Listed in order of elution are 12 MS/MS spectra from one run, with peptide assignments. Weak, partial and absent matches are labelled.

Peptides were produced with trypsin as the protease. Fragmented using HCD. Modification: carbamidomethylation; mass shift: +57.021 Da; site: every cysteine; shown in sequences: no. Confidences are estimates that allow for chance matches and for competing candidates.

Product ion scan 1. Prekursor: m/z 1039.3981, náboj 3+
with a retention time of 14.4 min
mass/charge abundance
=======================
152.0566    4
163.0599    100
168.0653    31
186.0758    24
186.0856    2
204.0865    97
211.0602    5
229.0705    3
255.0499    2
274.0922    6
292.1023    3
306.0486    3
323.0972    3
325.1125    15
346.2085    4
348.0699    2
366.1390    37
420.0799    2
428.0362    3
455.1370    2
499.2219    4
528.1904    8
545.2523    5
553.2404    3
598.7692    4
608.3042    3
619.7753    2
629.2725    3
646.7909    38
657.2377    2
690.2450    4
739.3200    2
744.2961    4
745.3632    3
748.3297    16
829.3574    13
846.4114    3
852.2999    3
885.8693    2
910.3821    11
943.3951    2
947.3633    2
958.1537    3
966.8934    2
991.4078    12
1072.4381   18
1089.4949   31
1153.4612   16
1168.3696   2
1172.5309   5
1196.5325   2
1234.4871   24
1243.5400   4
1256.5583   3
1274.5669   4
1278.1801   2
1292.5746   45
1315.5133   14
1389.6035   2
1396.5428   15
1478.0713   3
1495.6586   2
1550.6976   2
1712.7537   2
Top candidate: NETHFDAGAK carrying about 2027 Da of N-glycan of unsettled composition (good)
Marked peaks: ox HexNAc-2H2O at 168.0653; ox HexNAc-H2O at 186.0758; ox HexNAc at 204.0865; y4 at 346.2085; ox HexHexNAc at 366.1390; Y2+++ at 499.2219; ox Hex2HexNAc at 528.1904; Y0++ at 545.2523; Y3+++ at 553.2404; y6 at 608.3042; b5 at 629.2725; Y1++ at 646.7909; b6 at 744.2961; y7 at 745.3632; Y2++ at 748.3297; Y3++ at 829.3574; y8 at 846.4114; Y4++ at 910.3821; b9 at 943.3951; Y5++ at 991.4078; Y0 at 1089.4949; Y1 at 1292.5746; Y2 at 1495.6586

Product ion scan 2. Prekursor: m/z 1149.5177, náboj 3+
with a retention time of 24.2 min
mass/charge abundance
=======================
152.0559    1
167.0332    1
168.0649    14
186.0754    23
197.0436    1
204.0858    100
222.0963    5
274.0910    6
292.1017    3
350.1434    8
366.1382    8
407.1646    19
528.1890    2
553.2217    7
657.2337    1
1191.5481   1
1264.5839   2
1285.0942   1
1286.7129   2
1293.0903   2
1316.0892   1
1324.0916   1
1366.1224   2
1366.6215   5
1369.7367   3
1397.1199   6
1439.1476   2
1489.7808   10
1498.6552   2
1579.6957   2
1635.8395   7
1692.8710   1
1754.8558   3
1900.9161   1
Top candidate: unidentified

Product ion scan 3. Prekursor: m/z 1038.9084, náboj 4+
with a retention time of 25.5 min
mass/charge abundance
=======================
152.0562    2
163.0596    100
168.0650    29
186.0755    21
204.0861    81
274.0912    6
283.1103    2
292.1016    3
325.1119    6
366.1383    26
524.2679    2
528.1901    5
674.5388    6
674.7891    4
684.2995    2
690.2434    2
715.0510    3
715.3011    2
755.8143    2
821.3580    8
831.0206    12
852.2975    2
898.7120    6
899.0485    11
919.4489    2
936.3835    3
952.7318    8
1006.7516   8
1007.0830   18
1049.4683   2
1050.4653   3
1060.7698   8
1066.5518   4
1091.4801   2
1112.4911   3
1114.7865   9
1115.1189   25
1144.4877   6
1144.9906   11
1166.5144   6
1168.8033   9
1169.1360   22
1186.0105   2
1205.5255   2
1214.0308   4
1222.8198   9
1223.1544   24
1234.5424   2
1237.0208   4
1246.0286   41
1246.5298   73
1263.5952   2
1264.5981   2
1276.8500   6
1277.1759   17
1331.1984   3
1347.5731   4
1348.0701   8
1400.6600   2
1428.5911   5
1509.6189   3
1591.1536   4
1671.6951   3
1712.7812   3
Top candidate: M[Oxidation]YNCTTTHTLLDHCTFEK, glycosylated (about 1865 Da of glycan, composition uncertain) (good)
Marked peaks: ox HexNAc-2H2O at 168.0650; ox HexNAc-H2O at 186.0755; ox HexNAc at 204.0861; a2 at 283.1103; ox HexHexNAc at 366.1383; y4 at 524.2679; ox Hex2HexNAc at 528.1901; y5 at 684.2995; y6 at 821.3580; Y1+++ at 831.0206; Y2+++ at 898.7120; Y2+++ iso1 at 899.0485; y7 at 936.3835; Y3+++ at 952.7318; Y4+++ at 1006.7516; Y4+++ iso1 at 1007.0830; y8 at 1049.4683; y8 iso1 at 1050.4653; Y5+++ at 1060.7698; Y0++ at 1144.4877; Y0++ iso1 at 1144.9906; Y1++ at 1246.0286; Y1++ iso1 at 1246.5298; y10 at 1263.5952; y10 iso1 at 1264.5981; Y2++ at 1347.5731; Y2++ iso1 at 1348.0701; y11 at 1400.6600; Y3++ at 1428.5911; Y4++ at 1509.6189

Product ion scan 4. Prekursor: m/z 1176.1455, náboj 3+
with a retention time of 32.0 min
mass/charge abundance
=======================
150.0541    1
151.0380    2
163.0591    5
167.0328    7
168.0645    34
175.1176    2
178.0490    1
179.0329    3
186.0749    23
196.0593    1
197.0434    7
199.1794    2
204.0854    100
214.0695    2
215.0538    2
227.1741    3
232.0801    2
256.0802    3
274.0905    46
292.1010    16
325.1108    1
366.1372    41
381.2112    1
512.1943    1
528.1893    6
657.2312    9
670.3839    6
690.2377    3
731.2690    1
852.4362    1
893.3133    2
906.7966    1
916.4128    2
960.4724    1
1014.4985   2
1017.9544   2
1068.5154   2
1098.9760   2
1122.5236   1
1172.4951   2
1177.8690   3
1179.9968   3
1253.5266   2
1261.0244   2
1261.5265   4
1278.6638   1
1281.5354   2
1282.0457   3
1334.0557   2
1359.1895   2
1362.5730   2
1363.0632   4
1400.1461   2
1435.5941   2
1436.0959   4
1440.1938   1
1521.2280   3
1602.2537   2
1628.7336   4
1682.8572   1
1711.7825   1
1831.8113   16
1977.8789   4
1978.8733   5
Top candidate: no reliable match

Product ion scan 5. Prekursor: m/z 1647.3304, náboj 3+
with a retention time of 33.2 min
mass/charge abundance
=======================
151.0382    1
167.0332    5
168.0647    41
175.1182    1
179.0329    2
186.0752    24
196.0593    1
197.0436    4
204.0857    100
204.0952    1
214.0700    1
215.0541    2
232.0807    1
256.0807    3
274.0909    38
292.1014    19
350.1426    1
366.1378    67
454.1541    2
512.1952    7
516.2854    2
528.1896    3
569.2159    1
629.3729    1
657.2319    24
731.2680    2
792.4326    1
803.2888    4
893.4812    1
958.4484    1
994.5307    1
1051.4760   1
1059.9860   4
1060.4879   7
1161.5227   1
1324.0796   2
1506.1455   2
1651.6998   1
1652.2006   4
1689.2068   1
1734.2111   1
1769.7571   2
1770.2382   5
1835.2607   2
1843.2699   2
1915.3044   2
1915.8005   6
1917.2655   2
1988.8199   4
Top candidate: QDQCIYNTTYLNVQR carrying about 3024 Da of N-glycan of unsettled composition (good)
Marked peaks: ox HexNAc-2H2O at 168.0647; y1 at 175.1182; ox HexNAc-H2O at 186.0752; ox HexNAc at 204.0857; ox NeuAc-H2O at 274.0909; ox NeuAc at 292.1014; ox HexHexNAc at 366.1378; ox HexHexNAcFuc at 512.1952; y4 at 516.2854; ox Hex2HexNAc at 528.1896; y5 at 629.3729; ox HexHexNAcNeuAc at 657.2319; y6 at 792.4326; y7 at 893.4812; Y0++ at 958.4484; y8 at 994.5307; Y1++ at 1059.9860; Y1++ iso1 at 1060.4879; Y2++ at 1161.5227

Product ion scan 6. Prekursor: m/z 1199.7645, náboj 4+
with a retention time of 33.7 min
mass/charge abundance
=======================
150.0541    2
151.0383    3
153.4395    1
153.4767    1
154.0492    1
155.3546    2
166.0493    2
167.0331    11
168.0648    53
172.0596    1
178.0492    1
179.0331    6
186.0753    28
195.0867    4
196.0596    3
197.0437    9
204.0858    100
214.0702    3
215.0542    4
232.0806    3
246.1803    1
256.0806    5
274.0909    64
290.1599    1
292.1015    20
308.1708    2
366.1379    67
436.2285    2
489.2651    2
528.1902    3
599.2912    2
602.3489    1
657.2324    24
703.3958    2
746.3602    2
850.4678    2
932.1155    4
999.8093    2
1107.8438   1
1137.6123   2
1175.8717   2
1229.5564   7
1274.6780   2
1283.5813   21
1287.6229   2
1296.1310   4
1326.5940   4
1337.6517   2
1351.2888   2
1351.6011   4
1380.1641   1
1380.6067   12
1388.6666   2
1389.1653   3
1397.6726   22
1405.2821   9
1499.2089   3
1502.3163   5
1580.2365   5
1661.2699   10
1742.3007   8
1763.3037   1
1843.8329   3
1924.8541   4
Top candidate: no reliable match

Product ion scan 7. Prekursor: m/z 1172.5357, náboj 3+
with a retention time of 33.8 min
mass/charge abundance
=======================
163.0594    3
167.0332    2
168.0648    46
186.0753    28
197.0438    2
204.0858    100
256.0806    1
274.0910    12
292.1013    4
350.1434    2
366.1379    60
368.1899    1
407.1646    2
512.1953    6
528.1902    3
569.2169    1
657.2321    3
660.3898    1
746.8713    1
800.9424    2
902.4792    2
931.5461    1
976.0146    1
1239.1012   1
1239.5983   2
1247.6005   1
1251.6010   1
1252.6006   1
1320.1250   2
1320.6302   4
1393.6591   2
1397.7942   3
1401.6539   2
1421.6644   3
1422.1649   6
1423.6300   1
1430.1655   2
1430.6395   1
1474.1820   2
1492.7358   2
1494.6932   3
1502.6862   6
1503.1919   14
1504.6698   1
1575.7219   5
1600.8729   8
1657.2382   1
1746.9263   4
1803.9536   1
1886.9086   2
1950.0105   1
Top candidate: VPGNVTAVLGETLK with an N-glycan of about 2118 Da, composition not settled (good)
Marked peaks: ox HexNAc-2H2O at 168.0648; ox HexNAc-H2O at 186.0753; ox HexNAc at 204.0858; ox HexHexNAc at 366.1379; b4 at 368.1899; ox HexHexNAcFuc at 512.1953; ox Hex2HexNAc at 528.1902; y6 at 660.3898; Y1++ at 800.9424; Y2++ at 902.4792; y9 at 931.5461; Y0 at 1397.7942; Y1 at 1600.8729; Y1+Fuc at 1746.9263; Y2 at 1803.9536; Y2+Fuc at 1950.0105

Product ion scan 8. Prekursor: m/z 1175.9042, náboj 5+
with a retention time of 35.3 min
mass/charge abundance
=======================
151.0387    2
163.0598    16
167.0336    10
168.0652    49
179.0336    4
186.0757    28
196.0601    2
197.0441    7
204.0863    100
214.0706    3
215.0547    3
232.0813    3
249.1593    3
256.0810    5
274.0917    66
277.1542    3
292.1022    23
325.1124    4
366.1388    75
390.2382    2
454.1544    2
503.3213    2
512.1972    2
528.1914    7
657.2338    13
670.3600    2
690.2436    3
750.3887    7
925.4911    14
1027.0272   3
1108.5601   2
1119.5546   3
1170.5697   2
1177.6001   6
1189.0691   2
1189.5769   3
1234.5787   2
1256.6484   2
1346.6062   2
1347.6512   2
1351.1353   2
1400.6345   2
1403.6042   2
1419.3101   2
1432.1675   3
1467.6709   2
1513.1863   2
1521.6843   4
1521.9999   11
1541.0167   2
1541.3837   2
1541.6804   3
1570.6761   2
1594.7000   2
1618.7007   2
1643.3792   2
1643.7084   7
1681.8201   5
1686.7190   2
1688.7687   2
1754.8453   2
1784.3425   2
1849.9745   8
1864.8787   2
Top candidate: none found

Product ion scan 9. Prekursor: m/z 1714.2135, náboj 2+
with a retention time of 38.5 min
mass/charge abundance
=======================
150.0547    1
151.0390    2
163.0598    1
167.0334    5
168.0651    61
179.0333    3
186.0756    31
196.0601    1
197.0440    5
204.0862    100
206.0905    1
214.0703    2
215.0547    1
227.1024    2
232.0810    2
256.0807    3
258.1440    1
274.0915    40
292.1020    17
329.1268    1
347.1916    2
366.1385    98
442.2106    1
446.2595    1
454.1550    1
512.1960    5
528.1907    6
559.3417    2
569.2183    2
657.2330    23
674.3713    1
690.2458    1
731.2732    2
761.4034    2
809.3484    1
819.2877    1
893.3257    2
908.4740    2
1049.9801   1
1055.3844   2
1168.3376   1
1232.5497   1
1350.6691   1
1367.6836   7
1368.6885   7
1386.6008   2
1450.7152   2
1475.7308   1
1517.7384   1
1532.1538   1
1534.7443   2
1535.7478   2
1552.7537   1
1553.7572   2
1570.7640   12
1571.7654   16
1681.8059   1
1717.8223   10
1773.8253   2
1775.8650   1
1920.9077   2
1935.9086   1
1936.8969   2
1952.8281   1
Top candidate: N[Glycan:HexNAc4Hex5Fuc1NeuAc1]MTLFSDLVAEK (good)
Error: -0.8 ppm | Bond coverage: 6 of 11
Marked peaks: ox HexNAc-2H2O at 168.0651; ox HexNAc-H2O at 186.0756; ox HexNAc at 204.0862; y2-H2O at 258.1440; ox NeuAc-H2O at 274.0915; ox NeuAc at 292.1020; b3-H2O at 329.1268; y3 at 347.1916; ox HexHexNAc at 366.1385; b4-H2O at 442.2106; y4 at 446.2595; ox HexHexNAcFuc at 512.1960; ox Hex2HexNAc at 528.1907; y5 at 559.3417; ox HexHexNAcNeuAc at 657.2330; y6 at 674.3713; y7 at 761.4034; b7 at 809.3484; y8 at 908.4740; Y0 at 1367.6836; Y0 iso1 at 1368.6885; Y1 at 1570.7640; Y1 iso1 at 1571.7654; Y3 at 1935.9086

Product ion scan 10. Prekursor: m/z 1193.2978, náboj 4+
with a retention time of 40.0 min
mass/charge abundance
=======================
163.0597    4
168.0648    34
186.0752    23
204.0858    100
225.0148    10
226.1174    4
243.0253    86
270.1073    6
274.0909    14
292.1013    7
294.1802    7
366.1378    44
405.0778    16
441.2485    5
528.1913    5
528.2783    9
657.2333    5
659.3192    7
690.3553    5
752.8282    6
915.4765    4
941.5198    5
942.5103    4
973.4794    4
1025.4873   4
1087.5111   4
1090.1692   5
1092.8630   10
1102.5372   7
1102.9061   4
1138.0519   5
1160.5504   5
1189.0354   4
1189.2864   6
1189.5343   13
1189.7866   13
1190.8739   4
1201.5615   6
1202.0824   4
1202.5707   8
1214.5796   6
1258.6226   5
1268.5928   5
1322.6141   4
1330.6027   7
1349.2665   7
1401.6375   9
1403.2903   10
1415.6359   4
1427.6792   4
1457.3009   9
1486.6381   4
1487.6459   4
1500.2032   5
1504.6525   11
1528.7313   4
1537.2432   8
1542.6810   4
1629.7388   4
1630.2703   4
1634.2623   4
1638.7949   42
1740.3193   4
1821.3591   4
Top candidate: no reliable match

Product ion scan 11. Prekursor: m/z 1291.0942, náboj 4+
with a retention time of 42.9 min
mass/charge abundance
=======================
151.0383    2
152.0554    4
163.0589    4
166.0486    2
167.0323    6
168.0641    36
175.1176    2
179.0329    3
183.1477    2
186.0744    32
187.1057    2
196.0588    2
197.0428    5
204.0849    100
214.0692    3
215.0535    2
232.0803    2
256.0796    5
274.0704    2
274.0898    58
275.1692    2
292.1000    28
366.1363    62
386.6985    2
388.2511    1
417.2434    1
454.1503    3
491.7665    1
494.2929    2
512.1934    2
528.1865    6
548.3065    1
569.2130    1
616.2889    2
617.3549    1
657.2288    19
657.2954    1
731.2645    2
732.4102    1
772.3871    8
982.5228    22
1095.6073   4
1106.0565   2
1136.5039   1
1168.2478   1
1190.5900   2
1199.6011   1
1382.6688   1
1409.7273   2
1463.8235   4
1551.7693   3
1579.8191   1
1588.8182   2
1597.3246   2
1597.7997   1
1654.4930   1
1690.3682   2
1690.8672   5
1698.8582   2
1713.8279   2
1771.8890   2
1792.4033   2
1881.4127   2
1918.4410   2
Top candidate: no peptide assigned

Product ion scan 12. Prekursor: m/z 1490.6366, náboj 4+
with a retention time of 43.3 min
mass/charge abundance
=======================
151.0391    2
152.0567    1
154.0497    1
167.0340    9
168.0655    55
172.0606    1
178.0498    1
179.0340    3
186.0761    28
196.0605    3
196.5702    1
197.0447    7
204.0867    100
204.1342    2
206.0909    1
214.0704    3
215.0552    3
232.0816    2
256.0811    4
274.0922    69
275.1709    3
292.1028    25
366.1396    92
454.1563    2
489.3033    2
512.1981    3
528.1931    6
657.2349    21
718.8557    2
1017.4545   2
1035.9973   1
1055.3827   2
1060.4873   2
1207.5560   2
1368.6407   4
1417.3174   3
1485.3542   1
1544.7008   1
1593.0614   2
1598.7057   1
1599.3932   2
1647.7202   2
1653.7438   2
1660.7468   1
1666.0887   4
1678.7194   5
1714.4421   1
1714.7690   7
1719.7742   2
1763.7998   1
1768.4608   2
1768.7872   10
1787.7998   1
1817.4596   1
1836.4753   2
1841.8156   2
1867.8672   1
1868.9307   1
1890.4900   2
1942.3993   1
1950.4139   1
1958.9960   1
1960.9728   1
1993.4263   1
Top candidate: none found